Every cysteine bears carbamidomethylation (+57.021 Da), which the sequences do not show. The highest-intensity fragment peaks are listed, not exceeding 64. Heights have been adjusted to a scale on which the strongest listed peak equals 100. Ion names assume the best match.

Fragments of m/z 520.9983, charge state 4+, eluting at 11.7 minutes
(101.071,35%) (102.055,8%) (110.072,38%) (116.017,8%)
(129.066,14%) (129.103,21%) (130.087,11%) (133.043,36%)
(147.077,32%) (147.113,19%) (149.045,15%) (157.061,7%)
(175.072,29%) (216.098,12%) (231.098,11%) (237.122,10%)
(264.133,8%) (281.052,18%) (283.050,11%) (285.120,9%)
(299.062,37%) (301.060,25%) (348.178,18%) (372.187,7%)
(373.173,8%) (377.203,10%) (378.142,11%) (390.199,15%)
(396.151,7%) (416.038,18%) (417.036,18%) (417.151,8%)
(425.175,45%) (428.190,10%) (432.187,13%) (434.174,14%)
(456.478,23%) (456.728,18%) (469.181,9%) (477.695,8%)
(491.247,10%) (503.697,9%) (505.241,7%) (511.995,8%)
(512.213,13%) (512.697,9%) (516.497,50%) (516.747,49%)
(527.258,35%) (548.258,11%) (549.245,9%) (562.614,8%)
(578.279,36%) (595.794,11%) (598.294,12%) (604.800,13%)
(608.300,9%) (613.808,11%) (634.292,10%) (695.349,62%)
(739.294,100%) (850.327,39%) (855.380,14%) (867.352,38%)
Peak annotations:
- y1, 147.113
- y3, 390.199
- y4, 527.258
- y4++, 264.133
- y5, 598.294
- y6, 695.349
- y6++, 348.178
- y7, 855.380
- y7++, 428.190
- y15+++, 562.614
- y16+++, 608.300
- y16++++, 456.478
- b3, 396.151
- b11++, 613.808
- y1-H2O, 129.103
- y1-NH3, 130.087
- y3-H2O, 372.187
- y3-NH3, 373.173
- y11-NH3++, 634.292
- b3-H2O, 378.142
- b10-H2O++, 548.258
- b11-H2O++, 604.800
- a1, 102.055
- a2, 231.098
- precursor-H2O++++, 516.497
- precursor-NH3++++, 516.747
- internal-PAHQD, 549.245
- imm. Q, 101.071
- imm. H, 110.072
- imm. C(cam), 133.043
- y16++++ iso1, 456.728
Shortlist:
- EEHSSKVQTSLCPAHQDK (0.90)
Modified residues: only the fixed ones | Bond coverage: 8 of 17 | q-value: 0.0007 | Source protein: Semenogelin-1 (SEMG1, P04279) | Taxon: Homo sapiens | Observed mass: 2079.964 Da

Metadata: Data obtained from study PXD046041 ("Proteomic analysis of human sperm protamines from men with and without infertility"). Sample: Homo sapiens. Experimental condition: material: sperm; extract: acid-extracted protamines, gel bands of protamine 1 and 2. For digestion, trypsin was used. MS used: Orbitrap Fusion Lumos.